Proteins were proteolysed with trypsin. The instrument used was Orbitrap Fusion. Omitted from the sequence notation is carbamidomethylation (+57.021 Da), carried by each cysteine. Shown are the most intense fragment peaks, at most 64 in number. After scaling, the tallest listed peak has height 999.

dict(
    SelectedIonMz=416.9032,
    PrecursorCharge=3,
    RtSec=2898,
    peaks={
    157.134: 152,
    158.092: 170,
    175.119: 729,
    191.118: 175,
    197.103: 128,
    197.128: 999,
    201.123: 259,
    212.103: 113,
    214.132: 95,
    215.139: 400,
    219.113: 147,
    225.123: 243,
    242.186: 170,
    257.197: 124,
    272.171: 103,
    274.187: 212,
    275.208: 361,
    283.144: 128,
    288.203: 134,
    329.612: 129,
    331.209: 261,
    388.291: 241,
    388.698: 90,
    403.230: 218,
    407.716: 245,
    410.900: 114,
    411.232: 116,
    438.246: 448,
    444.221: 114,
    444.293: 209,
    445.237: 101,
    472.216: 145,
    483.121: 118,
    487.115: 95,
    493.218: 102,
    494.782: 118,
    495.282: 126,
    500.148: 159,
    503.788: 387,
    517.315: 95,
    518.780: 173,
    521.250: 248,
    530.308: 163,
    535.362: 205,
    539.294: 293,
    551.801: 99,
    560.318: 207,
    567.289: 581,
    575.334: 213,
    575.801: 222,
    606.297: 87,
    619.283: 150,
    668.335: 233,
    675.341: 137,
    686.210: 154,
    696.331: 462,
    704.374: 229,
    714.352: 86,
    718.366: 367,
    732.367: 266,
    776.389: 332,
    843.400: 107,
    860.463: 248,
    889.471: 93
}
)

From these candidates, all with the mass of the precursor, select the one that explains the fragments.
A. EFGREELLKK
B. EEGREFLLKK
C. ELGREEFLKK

C, that is, ELGREEFLKK. b and y ions matched to peaks: 4 for A, 4 for B and 6 for C.

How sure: near certain
Identified fragments: 215.139 (a2); 225.123 (b2-H2O); 257.197 (y2-H2O); 275.208 (y2); 388.291 (y3); 410.900 (parent-H2O+++); 411.232 (parent-NH3+++); 438.246 (b4-H2O); 472.216 (int(GREE)); 494.782 (y8-H2O++); 495.282 (y8-NH3++); 503.788 (y8++); 535.362 (y4); 551.801 (b9++); 567.289 (b5-H2O); 696.331 (b6-H2O); 714.352 (b6); 843.400 (b7-H2O)